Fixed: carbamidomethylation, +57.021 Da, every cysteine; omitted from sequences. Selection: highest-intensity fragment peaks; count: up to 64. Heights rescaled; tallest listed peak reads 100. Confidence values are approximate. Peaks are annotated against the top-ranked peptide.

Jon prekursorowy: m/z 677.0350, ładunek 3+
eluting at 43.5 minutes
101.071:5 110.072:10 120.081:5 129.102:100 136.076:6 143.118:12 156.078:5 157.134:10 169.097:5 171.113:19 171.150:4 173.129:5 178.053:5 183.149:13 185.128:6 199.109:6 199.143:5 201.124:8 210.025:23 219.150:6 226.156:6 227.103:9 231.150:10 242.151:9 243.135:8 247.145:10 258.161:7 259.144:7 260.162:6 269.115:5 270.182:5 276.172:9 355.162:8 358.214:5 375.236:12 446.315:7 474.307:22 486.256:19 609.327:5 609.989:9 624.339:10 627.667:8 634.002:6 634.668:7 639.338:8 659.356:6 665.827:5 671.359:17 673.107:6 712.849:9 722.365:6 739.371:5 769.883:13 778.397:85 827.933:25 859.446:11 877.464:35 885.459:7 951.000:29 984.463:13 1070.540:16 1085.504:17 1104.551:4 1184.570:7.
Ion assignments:
260.162: y2 +QL
486.256: y4 +PE
665.827: y11^2
778.397: y13^2 +PK
827.933: y14^2 +V
877.464: y15^2 +V
951.000: y16^2 +F
276.172: b2 +KF
375.236: b3 +V
474.307: b4 +V
885.459: b15^2
242.151: y2-H2O
243.135: y2-NH3
769.883: y13-NH3^2
258.161: b2-H2O
259.144: b2-NH3
358.214: b3-NH3
446.315: a4
671.359: precursor-NH3^3
355.162: int PEQ
101.071: immonium Q
120.081: immonium F
ID: KFVVPKPRSECSKPEQL [fairly high]
Mods: only the fixed ones
Formula: C90H149N25O26S
Theoretical neutral mass: 2028.0826 Da
Precursor mass error: +0.3 ppm
Share of listed intensity explained: 43%
Cleavages seen: 7 of 16
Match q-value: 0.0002
From protein: Solute carrier family 25 member 3 (SLC25A3, Q00325)
Position in protein: 247-263
Organism: Homo sapiens
Likely also present: AVVTGSTDGIGKSY (2+, m/z 677.85): b2 171.113, y2 269.115, b3 270.182, y6 624.339, y10 984.463, y11 1085.504, y12 1184.570

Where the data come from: Species of origin: Homo sapiens. Experimental condition: material: prefrontal cortex, sarkosyl-insoluble filament extract; clinical group: FTLD-TDP type C; extract: sarkosyl-insoluble, chymotrypsin digest; fraction: 4. Protease used: chymotrypsin. Instrument = Q Exactive Plus; fragmentation = HCD.